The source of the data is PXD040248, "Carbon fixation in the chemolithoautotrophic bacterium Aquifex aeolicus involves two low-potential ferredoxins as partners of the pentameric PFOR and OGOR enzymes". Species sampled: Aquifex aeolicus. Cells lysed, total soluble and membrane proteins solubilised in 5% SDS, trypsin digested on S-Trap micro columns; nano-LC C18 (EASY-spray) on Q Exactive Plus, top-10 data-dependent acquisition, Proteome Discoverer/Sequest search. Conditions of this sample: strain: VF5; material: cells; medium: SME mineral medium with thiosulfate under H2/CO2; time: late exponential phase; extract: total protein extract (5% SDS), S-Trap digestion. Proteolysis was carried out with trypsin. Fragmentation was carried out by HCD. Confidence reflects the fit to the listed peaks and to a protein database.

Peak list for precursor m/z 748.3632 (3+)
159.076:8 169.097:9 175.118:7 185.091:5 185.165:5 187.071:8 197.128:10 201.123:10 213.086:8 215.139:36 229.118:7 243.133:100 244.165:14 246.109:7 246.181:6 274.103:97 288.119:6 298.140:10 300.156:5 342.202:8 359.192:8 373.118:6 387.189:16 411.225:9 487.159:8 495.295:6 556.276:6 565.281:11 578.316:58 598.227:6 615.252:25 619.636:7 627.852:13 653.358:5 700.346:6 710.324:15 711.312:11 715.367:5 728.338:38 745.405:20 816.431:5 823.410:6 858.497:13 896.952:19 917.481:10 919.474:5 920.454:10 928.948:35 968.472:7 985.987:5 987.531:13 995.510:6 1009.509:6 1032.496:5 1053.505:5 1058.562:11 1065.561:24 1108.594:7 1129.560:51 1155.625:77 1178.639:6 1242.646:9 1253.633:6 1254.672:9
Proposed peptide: SGELPDC(cam)NKLPDTYFM(ox)LVK
Posterior probability: 99%
Other possibilities: none found
Modifications: carbamidomethylation on C7 and oxidation on M16
Chemical formula: C99H155N23O32S2
Calculated monoisotopic mass: 2242.0650 Da
Precursor error: +1.2 ppm
Explained intensity: 41%
Bonds covered: 10 of 18
Order not shown by the fragments: S1-G2, P5-K9, F15-L17, V18-K19
Annotated peaks:
246.109  a3
246.181  y2
274.103  b3
300.156  GEL internal
359.192  a4
373.118  PDC(cam) internal
387.189  b4
487.159  PDC(cam)N internal
556.276  y9-H2O^2
565.281  y9^2
615.252  PDC(cam)NK internal
653.358  y5
700.346  y17^3
728.338  PDC(cam)NKL internal
816.431  y6
896.952  y15-CH4SO^2
917.481  y7
928.948  y15^2
1032.496  y8
1065.561  y9-CH4SO
1129.560  y9
1178.639  y10-CH4SO
1242.646  y10
Probable second peptide in the scan: LEVPAELGLEEAVK [z=2] - b2 243.133, b3 342.202, y7 745.405, y8 858.497, y9 987.531, y11 1155.625